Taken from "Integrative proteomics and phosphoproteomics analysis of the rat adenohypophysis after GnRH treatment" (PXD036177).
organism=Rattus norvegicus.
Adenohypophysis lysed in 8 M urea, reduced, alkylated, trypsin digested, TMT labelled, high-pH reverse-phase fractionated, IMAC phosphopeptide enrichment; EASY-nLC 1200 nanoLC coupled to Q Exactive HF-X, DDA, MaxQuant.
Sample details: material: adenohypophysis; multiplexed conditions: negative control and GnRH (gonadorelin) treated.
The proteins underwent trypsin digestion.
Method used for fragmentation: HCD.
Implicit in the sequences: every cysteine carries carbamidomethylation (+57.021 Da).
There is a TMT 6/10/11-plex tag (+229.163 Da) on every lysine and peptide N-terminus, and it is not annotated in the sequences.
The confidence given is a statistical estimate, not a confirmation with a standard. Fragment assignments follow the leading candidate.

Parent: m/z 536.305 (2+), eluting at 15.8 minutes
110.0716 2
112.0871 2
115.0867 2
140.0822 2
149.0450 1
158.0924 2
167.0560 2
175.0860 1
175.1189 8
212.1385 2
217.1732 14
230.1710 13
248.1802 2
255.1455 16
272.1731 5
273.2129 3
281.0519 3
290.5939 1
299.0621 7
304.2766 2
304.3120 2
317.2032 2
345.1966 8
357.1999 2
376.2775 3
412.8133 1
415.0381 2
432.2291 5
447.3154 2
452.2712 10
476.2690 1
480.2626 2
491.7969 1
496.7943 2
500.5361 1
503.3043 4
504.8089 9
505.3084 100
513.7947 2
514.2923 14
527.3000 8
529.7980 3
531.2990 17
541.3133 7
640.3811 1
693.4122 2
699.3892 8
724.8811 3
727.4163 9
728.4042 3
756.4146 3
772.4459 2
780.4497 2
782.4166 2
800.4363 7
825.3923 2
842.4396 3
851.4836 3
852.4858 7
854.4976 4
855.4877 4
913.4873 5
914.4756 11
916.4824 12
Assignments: {"y1 +R": 175.1189, "y2 +P": 272.1731, "y5 +PAT": 541.3133, "y6 +V": 640.3811, "y7 +S": 727.4163, "b1 +D": 345.1966, "b2 +S": 432.2291, "b3 +V": 531.2990, "b5 +PA": 699.3892, "b6 +T": 800.4363, "y1-NH3": 158.0924, "y2-NH3": 255.1455, "b6-H2O": 782.4166, "a1": 317.2032, "a3": 503.3043, "a6": 772.4459, "precursor-H2O 2+": 527.3000, "imm(R-NH3)": 112.0871, "cleaved tag": 230.1710}
Peptide matches:
1. DSVPATPR - 99%
Formula: C43[13C]4H79N12[15N]O15
Theoretical neutral mass: 1070.5923 Da
Matched intensity: 32%
Bond coverage: 6 of 7
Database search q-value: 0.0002
Protein match: Isoaspartyl peptidase/L-asparaginase (Asrgl1, Q8VI04)
Location: 12-19
Measured neutral mass: 1070.595 Da